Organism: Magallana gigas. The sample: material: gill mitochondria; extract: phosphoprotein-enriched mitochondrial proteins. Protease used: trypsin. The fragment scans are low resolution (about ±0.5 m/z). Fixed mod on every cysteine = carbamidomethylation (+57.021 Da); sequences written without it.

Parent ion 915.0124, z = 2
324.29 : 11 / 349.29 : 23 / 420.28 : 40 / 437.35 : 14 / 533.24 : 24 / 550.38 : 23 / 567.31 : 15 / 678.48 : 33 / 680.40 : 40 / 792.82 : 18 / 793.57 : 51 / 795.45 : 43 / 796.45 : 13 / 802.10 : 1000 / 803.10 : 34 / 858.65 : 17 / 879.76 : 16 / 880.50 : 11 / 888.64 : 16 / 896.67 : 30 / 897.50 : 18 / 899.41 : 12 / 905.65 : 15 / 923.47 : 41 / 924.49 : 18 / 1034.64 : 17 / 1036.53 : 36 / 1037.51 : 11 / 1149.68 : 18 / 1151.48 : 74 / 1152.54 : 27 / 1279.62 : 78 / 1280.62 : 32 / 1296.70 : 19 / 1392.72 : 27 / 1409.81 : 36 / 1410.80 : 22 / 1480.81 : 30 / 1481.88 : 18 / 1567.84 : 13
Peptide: ILPLLQDIQDFLASSR (confidence 0.99)
Formula: C83H137N21O25 | Matched intensity: 83% | Cleavages seen: 12 of 15 | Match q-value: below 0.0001
Fragment annotation:
m/z 349.29: y3
m/z 420.28: y4
m/z 533.24: y5
m/z 680.40: y6
m/z 795.45: y7
m/z 923.47: y8
m/z 1036.53: y9
m/z 1151.48: y10
m/z 802.10: y14^2+
m/z 437.35: b4
m/z 550.38: b5
m/z 678.48: b6
m/z 793.57: b7
m/z 1034.64: b9
m/z 1149.68: b10
m/z 1296.70: b11
m/z 1409.81: b12
m/z 1480.81: b13
m/z 1567.84: b14
m/z 796.45: y7 iso1
m/z 924.49: y8 iso1
m/z 1037.51: y9 iso1
m/z 1152.54: y10 iso1
m/z 1410.80: b12 iso1
m/z 1481.88: b13 iso1